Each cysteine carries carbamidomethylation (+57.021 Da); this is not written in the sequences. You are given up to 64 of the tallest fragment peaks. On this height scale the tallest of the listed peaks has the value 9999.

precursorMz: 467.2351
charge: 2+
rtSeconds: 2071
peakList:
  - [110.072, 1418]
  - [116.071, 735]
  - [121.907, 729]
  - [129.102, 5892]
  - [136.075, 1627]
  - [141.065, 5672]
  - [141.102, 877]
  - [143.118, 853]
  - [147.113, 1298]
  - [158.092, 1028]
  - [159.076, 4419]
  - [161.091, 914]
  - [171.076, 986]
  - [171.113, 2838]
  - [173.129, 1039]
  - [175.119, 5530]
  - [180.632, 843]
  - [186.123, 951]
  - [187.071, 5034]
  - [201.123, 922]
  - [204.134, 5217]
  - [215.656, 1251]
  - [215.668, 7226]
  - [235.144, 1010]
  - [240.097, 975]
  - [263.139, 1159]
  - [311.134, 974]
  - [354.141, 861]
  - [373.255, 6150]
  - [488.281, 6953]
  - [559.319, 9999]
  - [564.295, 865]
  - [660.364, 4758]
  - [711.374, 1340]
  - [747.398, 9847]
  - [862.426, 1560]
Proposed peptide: ADSTADVVR [99%]
Modifications: none
Calculated monoisotopic mass: 932.4563 Da
Mass error: -0.7 ppm
Share of listed intensity explained: 53%
Cleavages seen: 7 of 8
Neutral mass: 932.456 Da
Order not shown by the fragments: none
Assigned peaks:
m/z 158.092: y1-17
m/z 159.076: a2
m/z 175.119: y1
m/z 187.071: b2
m/z 373.255: y3
m/z 488.281: y4
m/z 559.319: y5
m/z 660.364: y6
m/z 747.398: y7
m/z 862.426: y8

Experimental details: Enzyme: trypsin.